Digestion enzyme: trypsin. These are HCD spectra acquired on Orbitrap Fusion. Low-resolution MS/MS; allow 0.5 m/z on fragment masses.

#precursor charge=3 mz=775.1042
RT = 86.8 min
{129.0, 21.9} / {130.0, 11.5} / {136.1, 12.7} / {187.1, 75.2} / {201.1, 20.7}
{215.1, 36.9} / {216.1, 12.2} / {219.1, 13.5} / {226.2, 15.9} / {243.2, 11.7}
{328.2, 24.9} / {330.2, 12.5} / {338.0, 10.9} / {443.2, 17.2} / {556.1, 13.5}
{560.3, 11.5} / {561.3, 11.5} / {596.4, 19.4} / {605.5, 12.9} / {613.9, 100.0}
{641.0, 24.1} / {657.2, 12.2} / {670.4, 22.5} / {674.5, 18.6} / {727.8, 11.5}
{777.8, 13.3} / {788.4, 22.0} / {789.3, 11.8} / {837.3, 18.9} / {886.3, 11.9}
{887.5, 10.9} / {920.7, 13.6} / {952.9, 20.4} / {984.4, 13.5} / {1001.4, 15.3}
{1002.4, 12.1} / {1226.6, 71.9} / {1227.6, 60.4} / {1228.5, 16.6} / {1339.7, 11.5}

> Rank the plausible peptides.
#1 TILSNQIVDIPQNVDISLKGR, firm, 99%

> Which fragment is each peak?
187.1 is a2 | 215.1 is b2 | 328.2 is b3 | 560.3 is y5 | 613.9 is y11^2 | 657.2 is b6 | 670.4 is y12^2 | 727.8 is y13^2 | 777.8 is y14^2 | 788.4 is y7 | 789.3 is y7 isotope | 887.5 is y8 | 984.4 is b9 | 1001.4 is y9 | 1002.4 is y9 isotope | 1226.6 is y11 | 1227.6 is y11 isotope | 1339.7 is y12